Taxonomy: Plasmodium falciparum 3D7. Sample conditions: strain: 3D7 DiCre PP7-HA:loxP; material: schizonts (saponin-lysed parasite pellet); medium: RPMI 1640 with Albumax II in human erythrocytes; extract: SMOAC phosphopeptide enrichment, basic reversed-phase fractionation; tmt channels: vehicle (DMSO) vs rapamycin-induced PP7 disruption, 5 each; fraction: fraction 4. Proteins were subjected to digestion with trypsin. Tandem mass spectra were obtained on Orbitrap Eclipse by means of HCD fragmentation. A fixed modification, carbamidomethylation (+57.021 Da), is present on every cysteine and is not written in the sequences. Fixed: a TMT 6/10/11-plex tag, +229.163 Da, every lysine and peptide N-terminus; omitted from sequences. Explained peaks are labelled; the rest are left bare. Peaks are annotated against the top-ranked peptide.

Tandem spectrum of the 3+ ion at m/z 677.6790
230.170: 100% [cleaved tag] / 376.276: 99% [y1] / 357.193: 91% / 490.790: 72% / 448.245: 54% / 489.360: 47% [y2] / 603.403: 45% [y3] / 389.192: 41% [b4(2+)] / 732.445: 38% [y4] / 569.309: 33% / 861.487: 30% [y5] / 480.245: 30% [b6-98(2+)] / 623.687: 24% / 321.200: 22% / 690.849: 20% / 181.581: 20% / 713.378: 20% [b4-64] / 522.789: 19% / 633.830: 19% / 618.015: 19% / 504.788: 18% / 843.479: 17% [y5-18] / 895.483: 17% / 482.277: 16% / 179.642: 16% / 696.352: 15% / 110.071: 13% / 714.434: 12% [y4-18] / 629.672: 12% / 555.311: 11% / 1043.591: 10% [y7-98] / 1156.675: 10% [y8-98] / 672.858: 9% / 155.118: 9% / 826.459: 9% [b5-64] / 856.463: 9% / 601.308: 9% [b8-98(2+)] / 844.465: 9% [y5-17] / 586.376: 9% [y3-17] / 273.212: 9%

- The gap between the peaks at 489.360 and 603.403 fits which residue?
  The spacing of 114.043 matches asparagine (N), whose residue mass is 114.043.

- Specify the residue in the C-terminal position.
  Lysine, symbol K.

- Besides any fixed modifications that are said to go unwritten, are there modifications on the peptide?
  Yes, the peptide carries oxidation on M2 and phosphorylation on S6.

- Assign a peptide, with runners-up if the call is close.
  1. RM[Oxidation]EDLS[Phospho]IEENLK	very strong, 99%

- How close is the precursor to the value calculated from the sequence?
  Calculation gives m/z 677.6793, hence an error of -0.5 ppm.